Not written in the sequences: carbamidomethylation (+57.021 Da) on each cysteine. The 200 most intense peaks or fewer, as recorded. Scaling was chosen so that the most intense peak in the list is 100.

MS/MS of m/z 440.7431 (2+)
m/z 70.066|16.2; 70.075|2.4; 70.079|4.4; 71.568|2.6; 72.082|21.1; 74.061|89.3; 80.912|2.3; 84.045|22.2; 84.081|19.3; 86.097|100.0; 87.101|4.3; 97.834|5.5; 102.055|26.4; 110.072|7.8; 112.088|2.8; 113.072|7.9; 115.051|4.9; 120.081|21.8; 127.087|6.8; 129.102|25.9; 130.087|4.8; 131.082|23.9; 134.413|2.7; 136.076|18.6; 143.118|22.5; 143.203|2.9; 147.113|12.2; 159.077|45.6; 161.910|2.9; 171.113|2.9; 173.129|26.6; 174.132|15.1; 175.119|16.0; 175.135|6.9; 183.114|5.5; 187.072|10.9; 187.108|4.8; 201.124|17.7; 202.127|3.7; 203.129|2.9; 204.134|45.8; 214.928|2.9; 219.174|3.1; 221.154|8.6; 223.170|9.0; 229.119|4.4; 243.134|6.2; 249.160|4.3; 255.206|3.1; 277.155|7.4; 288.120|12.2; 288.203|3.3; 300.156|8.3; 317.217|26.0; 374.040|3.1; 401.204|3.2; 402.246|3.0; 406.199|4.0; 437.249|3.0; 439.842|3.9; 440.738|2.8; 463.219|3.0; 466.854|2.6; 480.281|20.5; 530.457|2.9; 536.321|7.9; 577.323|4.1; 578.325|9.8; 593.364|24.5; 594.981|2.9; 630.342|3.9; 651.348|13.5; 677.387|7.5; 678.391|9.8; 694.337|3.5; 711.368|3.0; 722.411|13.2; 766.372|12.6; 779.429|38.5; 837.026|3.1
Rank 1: TGELYIGK 0.99
Mods: none
Chemical formula: C40H65N9O13
Monoisotopic mass: 879.4702 Da
Error: +1.7 ppm
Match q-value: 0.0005
Order taken from the database: none
Identified fragments: 74.061 (a1+); 84.045 (immonium E-H2O); 84.081 (immonium K-NH3); 86.097 (immonium L/I); 87.101 (immonium L/I 13C); 102.055 (immonium E); 129.102 (y1-H2O+); 130.087 (y1-NH3+); 131.082 (a2+); 136.076 (immonium Y); 143.118 (internal IG-CO); 147.113 (y1+); 159.077 (b2+); 171.113 (internal IG); 187.072 (internal GE); 187.108 (y2-NH3+); 204.134 (y2+); 243.134 (internal EL); 249.160 (internal LY-CO); 277.155 (internal LY); 288.120 (b3+); 300.156 (internal GEL); 317.217 (y3+); 401.204 (b4+); 406.199 (internal ELY); 463.219 (internal GELY); 480.281 (y4+); 593.364 (y5+); 722.411 (y6+); 779.429 (y7+)

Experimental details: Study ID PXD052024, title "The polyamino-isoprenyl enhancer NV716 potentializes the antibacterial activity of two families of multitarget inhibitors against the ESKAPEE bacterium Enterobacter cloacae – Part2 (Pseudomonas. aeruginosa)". Organism(s): Pseudomonas aeruginosa BWHPSA046. Sample details: strain: PAO1; material: total cell lysate; extract: streptavidin enrichment of desthiobiotin-clicked proteins. Digestion enzyme: trypsin. Acquired on Q Exactive Plus. These are deconvoluted peaks, so an ion of higher charge, the precursor included, can appear at its 1+ m/z.